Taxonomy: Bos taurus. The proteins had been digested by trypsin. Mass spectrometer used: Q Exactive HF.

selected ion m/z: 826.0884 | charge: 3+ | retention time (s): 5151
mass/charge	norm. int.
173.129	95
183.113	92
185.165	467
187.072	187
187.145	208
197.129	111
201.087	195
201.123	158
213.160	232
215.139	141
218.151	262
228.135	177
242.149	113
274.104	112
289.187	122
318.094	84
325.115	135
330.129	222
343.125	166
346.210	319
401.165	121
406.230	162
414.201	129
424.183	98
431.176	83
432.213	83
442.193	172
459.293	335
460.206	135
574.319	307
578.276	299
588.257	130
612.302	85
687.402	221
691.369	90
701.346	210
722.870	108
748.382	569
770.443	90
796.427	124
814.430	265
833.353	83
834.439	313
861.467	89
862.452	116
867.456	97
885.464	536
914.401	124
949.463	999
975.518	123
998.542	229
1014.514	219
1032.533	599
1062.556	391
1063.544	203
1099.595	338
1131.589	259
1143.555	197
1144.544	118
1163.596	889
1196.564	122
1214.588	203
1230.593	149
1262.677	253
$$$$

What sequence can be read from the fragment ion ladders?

Neutral precursor mass: 2475.243 Da, from m/z 826.0884 at charge 3+.

y ions in order from the C-terminus, measured from water plus a proton (19.018):
y2 218.151: +199.133 = a gap (could be A + K, in either order)
y3 289.187: +71.036 = A
y4 346.210: +57.023 = G
y5 459.293: +113.083 = L/I
y6 574.319: +115.026 = D
y7 687.402: +113.083 = L/I
y8 834.439: +147.037 = M(+15.99)
y9 949.463: +115.024 = D
y10 1062.556: +113.093 = L/I
y11 1163.596: +101.040 = T
y12 1262.677: +99.081 = V
From the end of the y ladder to the whole peptide (MH+): 1213.57 = a gap that this step does not resolve

b series (read from the N-terminus; start 1.007, a proton):
b? 187.072: +186.065 = a gap (could be W, or A + D, or E + G, in either order)
b? 274.104: +87.032 = S
b? 460.206: +186.102 = a gap (could be S + V, in either order)
b? 588.257: +128.051 = Q
b? 701.346: +113.089 = L/I
b? 814.430: +113.084 = L/I
b? 885.464: +71.034 = A
b? 1014.514: +129.050 = E
b? 1143.555: +129.041 = E
b? 1214.588: +71.033 = A

Together the steps give (186.065 Da)S(186.102 Da)QLLAEEAVTLDM[Oxidation]LDLGA(199.133 Da), with each open stretch written as its mass. L stands for leucine or isoleucine, which have the same mass.

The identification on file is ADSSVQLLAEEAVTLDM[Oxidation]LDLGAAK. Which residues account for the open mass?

186.065 Da is AD, whose residues add up to 186.064.
186.102 Da is SV, whose residues add up to 186.100.
199.133 Da is AK, whose residues add up to 199.132.
The whole peptide comes to 2475.241 Da, against 2475.243 measured.

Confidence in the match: 99%
Fragment assignments:
187.072	b(2)
187.145	int. TL-CO
197.129	int. TL-H2O
201.087	int. AE
201.123	y(2)-NH3
215.139	int. TL
218.151	y(2)
228.135	int. VQ
242.149	int. QL
274.104	b(3)
289.187	y(3)
330.129	int. AEE
343.125	b(4)-H2O
346.210	y(4)
401.165	int. AEEA
442.193	b(5)-H2O
459.293	y(5)
460.206	b(5)
574.319	y(6)
588.257	b(6)
687.402	y(7)
701.346	b(7)
722.870	y(14)-H2O 2+
770.443	y(8)-CH4SO
796.427	b(8)-H2O
814.430	b(8)
834.439	y(8)
867.456	b(9)-H2O
885.464	b(9)
949.463	y(9)
1014.514	b(10)
1062.556	y(10)
1099.595	y(11)-CH4SO
1143.555	b(11)
1163.596	y(11)
1196.564	b(12)-H2O
1214.588	b(12)
1262.677	y(12)